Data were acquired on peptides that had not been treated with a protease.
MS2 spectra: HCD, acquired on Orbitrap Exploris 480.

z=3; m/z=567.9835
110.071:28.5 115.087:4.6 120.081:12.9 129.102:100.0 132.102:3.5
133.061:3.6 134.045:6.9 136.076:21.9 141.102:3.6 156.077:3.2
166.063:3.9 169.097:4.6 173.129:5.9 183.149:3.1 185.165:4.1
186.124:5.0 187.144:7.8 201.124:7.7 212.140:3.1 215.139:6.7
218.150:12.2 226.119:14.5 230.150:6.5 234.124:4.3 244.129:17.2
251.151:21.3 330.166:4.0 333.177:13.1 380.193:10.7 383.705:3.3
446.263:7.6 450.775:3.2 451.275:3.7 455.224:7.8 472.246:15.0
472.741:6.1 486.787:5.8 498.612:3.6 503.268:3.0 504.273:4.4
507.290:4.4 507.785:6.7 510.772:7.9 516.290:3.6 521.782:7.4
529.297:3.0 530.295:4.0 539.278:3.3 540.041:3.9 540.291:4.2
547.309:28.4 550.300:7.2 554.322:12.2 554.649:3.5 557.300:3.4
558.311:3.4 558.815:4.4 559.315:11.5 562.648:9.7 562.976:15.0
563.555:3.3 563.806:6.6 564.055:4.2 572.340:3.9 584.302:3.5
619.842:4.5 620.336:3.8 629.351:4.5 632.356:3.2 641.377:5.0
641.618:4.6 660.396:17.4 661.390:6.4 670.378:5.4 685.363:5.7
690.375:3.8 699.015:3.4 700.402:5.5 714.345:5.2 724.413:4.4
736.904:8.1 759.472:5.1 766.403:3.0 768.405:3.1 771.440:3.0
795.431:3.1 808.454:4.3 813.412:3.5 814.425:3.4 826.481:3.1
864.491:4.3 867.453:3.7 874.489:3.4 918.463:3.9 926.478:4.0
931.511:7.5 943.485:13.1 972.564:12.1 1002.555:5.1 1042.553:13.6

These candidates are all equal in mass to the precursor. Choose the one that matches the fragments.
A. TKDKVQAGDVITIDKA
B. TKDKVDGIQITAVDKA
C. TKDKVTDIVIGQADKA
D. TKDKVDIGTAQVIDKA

TKDKVQAGDVITIDKA, listed as A.

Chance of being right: 0.99
Fragment ions: {"201.124": "y(2)-NH3+", "212.140": "b(2)-H2O+", "218.150": "y(2)+", "230.150": "b(2)+", "330.166": "int. TID", "333.177": "y(3)+", "446.263": "y(4)+", "472.246": "b(9)++", "521.782": "b(10)++", "529.297": "y(5)-H2O+", "547.309": "y(5)+", "572.340": "b(5)+", "619.842": "b(12)-H2O++", "620.336": "b(12)-NH3++", "660.396": "y(6)+", "670.378": "y(13)-H2O++", "700.402": "b(6)+", "736.904": "y(14)++", "771.440": "b(7)+", "874.489": "y(8)+", "931.511": "y(9)+", "943.485": "b(9)+", "1002.555": "y(10)+", "1042.553": "b(10)+"}